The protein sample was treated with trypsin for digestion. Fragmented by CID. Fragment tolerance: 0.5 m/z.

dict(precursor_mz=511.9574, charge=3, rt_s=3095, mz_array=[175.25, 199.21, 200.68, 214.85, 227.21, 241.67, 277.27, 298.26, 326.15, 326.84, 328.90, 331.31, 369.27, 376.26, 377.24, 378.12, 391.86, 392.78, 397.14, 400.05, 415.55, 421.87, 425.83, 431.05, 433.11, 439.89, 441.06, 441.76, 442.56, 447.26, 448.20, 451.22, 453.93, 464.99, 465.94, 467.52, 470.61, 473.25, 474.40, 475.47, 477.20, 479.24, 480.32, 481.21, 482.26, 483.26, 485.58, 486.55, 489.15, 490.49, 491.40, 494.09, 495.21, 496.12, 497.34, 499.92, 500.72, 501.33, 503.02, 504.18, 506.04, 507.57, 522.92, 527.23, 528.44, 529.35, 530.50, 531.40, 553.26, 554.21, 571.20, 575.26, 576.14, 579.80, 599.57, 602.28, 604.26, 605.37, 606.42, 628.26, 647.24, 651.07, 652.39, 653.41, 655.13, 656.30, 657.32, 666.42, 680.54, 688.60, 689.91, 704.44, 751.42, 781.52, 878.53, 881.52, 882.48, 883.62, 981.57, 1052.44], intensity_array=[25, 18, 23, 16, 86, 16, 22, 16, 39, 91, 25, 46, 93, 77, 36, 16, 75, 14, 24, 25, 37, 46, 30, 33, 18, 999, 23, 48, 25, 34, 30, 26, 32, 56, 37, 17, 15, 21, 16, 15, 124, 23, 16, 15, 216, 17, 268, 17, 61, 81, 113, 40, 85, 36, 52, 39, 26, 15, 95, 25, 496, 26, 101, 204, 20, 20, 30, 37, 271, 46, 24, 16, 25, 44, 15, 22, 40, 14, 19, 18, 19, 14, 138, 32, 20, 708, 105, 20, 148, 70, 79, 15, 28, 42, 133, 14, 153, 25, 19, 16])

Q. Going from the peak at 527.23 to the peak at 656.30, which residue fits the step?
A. The interval measures 129.07 and matches glutamate (E), residue mass 129.04.

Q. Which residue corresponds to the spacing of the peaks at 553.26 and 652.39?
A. For a gap of 99.13, the match is valine (V), with residue mass 99.07.

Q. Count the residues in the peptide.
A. A total of 11 residues.

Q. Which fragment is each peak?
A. {"y1": 175.25, "y5^2": 326.84, "b1": 331.31, "y2": 369.27, "y7^2": 439.89, "y3": 482.26, "y3 isotope": 483.26, "b7^2": 491.40, "y8-H2O^2": 495.21, "precursor-H2O^3": 506.04, "b3": 527.23, "y4": 553.26, "y4 isotope": 554.21, "y10^2": 602.28, "y5": 652.39, "y5 isotope": 653.41, "b4": 656.30, "b4 isotope": 657.32, "b10^2": 680.54, "y6": 781.52, "y7": 878.53, "b6": 882.48, "b6 isotope": 883.62}

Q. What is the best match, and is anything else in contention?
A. [+229.1629]-TPVEPEVAIH[+57.0215]R
Confidence in the match: good, 90%

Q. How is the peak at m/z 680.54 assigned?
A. m/z 680.54, ion b10^2, the first 10 residues (TPVEPEVAIH), charge 2+.

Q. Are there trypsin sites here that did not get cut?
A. The peptide contains none.

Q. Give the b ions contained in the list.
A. b1, b3, b4, b6, b7 and b10.

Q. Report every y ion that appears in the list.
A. y1, y2, y3, y4, y5, y6, y7 and y10.